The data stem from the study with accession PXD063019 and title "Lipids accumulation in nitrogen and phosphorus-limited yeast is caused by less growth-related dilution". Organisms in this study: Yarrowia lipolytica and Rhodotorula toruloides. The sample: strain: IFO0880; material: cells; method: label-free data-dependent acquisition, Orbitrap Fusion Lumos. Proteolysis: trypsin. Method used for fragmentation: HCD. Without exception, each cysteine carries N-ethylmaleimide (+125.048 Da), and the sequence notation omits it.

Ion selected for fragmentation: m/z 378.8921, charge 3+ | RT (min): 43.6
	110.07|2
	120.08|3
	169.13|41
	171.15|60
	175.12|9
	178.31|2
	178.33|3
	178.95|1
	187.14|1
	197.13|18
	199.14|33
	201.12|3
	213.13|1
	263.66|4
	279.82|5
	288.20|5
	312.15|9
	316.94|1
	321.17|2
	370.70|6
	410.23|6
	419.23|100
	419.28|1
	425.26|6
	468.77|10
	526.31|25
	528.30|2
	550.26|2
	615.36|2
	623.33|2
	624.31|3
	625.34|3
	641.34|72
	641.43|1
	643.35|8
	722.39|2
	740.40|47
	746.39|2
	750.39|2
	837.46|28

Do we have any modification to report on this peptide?
Modifications to report: none.

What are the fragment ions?
y1 at 175.12 | y2 at 288.20 | y3 at 425.26 | y3++ at 213.13 | y4 at 526.31 | y4++ at 263.66 | y5 at 641.34 | y5++ at 321.17 | y6 at 740.40 | y6++ at 370.70 | y7 at 837.46 | y7++ at 419.23 | y7+++ at 279.82 | y8++ at 468.77 | b2 at 199.14 | y5-NH3 at 624.31 | y6-H2O at 722.39 | y7-H2O++ at 410.23 | a2 at 171.15 | VP-CO internal at 169.13 | VP internal at 197.13 | PVD internal at 312.15 | PVDTH internal at 550.26 | imm H at 110.07

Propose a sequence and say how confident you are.
VVVPVDTHIR 99%